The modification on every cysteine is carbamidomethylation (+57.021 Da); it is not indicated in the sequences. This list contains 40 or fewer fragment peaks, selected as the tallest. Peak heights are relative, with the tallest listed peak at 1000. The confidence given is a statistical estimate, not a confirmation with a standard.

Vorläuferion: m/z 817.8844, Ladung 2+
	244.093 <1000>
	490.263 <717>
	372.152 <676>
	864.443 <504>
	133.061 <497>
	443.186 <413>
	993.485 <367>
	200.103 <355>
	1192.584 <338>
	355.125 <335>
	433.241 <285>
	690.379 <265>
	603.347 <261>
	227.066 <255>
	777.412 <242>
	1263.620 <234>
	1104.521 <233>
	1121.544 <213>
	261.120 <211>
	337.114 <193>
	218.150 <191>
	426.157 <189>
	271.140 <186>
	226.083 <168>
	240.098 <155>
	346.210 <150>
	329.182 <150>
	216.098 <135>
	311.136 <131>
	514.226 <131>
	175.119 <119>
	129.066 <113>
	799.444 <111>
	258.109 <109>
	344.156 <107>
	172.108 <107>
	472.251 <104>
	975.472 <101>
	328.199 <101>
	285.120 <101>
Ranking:
1. DQQAAQESSSLGSQAK [firm]
Elemental formula: C64H107N21O29
Calculated mass: 1633.7544 Da
Error: -0.1 ppm
Intensity explained: 84%
Bonds covered: 13 of 15
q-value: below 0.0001
From protein: Alanine--tRNA ligase (alaS, B4EUV7)
Residues: 751-766
Species: Proteus mirabilis
Fragment matches:
	244.093 <1000> b2+
	490.263 <717> y5+
	372.152 <676> b3+
	864.443 <504> y9+
	133.061 <497> ?
	443.186 <413> b4+
	993.485 <367> y10+
	200.103 <355> int. QA
	1192.584 <338> y12+
	355.125 <335> b3-NH3+
	433.241 <285> y4+
	690.379 <265> y7+
	603.347 <261> y6+
	227.066 <255> b2-NH3+
	777.412 <242> y8+
	1263.620 <234> y13+
	1104.521 <233> y11-NH3+
	1121.544 <213> y11+
	261.120 <211> ?
	337.114 <193> ?
	218.150 <191> y2+
	426.157 <189> ?
	271.140 <186> int. QAA
	226.083 <168> b2-H2O+
	240.098 <155> int. QE-H2O
	346.210 <150> y3+
	329.182 <150> y3-NH3+
	216.098 <135> a2+
	311.136 <131> ?
	514.226 <131> b5+
	175.119 <119> ?
	129.066 <113> ?
	799.444 <111> ?
	258.109 <109> int. QE
	344.156 <107> a3+
	172.108 <107> int. QA-CO
	472.251 <104> y5-H2O+
	975.472 <101> y10-H2O+
	328.199 <101> y3-H2O+
	285.120 <101> ?

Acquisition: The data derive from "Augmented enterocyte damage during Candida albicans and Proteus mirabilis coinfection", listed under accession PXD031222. Organisms in this study: Candida albicans and Proteus mirabilis HI4320. The study asks why coinfection of enterocytes with Candida albicans and Proteus mirabilis causes more host cell damage than either microbe alone. For proteomics, P. mirabilis was grown in plain cell culture medium (KBM) or in Candida-conditioned KBM (CCM) for 5 h. Bacterial pellets (proteome) and supernatants (secretome) were analysed to compare hemolysin HpmA abundance. Recorded for this sample: strain: HI4320; medium: KBM cell culture medium; treatment: none (unconditioned medium); time: 5 h. Digestion of the proteins employed trypsin. MS used: Q Exactive HF.